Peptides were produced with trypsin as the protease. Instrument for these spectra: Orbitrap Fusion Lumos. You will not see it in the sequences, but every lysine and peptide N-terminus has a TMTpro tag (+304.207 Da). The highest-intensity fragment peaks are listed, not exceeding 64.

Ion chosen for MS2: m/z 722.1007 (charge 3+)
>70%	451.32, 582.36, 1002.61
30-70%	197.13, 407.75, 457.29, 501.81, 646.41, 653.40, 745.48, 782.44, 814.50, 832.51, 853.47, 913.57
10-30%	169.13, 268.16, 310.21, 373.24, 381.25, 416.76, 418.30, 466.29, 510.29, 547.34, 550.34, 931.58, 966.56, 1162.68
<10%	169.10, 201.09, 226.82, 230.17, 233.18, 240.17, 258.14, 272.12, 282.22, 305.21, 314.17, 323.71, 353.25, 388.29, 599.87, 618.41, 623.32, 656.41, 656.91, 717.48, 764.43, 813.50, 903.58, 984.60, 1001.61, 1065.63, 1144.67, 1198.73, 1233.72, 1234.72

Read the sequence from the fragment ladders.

The neutral mass calculated from the precursor m/z 722.1007 and charge 3+ is 2163.280 Da.

y fragments, read from the C-terminus, starting with one water and one proton (19.018):
y1 451.32: +432.30 = K(+304.21)
y2 582.36: +131.04 = M
y3 653.40: +71.04 = A
y4 782.44: +129.04 = E
y5 853.47: +71.03 = A
y6 966.56: +113.09 = L/I
y7 1065.63: +99.07 = V
y8 1162.68: +97.05 = P
y9 1233.72: +71.04 = A
From the final y ion to the whole peptide (MH+): 930.57 = an open gap

b ladder, starting at 1.007 for a proton, read from the N-terminus:
b1 418.30: +417.29 = L/I with the terminal +304.21
b2 547.34: +129.04 = E
b3 646.41: +99.07 = V
b4 745.48: +99.07 = V
b5 832.51: +87.03 = S
b6 931.58: +99.07 = V
b7 1002.61: +71.03 = A
b9 1198.73: +196.12 = a gap that could be P + V

So the match is IEVVSVAPVLAEAMK, and its mass works out to 2163.283 Da. Caveat: nothing in these steps tells L from I.

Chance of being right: 0.99
Ion assignments: 169.10 [internal AP], 169.13 [internal PV-CO], 197.13 [internal PV], 201.09 [internal AE], 258.14 [internal SVA], 268.16 [internal VAP], 272.12 [internal AEA], 305.21 [tag ion], 310.21 [internal PVL], 314.17 [internal LAE], 381.25 [internal APVL], 418.30 [b1], 451.32 [y1], 510.29 [internal PVLAE], 547.34 [b2], 582.36 [y2], 618.41 [a3], 646.41 [b3], 653.40 [y3], 717.48 [a4], 745.48 [b4], 764.43 [y4-H2O], 782.44 [y4], 814.50 [b5-H2O], 832.51 [b5], 853.47 [y5], 903.58 [a6], 913.57 [b6-H2O], 931.58 [b6], 966.56 [y6], 984.60 [b7-H2O], 1002.61 [b7], 1065.63 [y7], 1144.67 [y8-H2O], 1162.68 [y8], 1198.73 [b9], 1233.72 [y9], 1234.72 [y9 isotope]